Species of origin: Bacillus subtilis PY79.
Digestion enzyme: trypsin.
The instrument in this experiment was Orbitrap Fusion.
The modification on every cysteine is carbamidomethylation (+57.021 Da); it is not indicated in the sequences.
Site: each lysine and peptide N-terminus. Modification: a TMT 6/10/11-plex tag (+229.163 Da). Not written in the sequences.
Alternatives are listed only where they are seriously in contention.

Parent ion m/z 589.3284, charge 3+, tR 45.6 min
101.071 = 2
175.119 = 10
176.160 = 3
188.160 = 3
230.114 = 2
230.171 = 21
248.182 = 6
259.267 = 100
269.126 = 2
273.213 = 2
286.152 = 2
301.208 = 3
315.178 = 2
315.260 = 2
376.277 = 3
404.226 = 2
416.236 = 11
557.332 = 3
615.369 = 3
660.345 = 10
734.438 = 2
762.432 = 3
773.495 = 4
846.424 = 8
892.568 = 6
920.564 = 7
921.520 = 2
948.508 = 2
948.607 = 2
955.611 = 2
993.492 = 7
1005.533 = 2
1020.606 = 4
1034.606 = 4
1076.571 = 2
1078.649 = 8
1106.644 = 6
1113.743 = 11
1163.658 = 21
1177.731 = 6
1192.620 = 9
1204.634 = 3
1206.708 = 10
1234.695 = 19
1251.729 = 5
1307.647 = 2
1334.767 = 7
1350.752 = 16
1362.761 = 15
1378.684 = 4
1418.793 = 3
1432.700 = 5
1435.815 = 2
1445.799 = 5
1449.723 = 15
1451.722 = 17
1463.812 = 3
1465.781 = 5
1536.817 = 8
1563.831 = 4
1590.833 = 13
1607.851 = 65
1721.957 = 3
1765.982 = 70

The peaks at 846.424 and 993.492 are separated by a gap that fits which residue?
The distance between the peaks is 147.068, which fits the residue mass of phenylalanine (F), 147.068.

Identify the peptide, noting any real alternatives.
- ADKFWGAQTQR (confident, 99%)

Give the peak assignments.
  101.071 Q immonium
  175.119 y1
  230.171 cleaved tag
  273.213 a1
  286.152 y2-NH3
  301.208 b1
  404.226 y3
  416.236 b2
  660.345 y6
  773.495 b3
  846.424 y7
  892.568 a4
  920.564 b4
  993.492 y8
  1078.649 a5
  1106.644 b5
  1163.658 b6
  1206.708 a7
  1234.695 b7
  1334.767 a8
  1350.752 y9
  1362.761 b8
  1435.815 a9
  1445.799 b9-H2O
  1463.812 b9
  1465.781 y10
  1765.982 p

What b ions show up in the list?
b1, b2, b3, b4, b5, b6, b7, b8 and b9.

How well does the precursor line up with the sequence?
That is an error of -2.4 ppm, since the calculated m/z is 589.3298.

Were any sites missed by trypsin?
Total missed: 1 (after K3).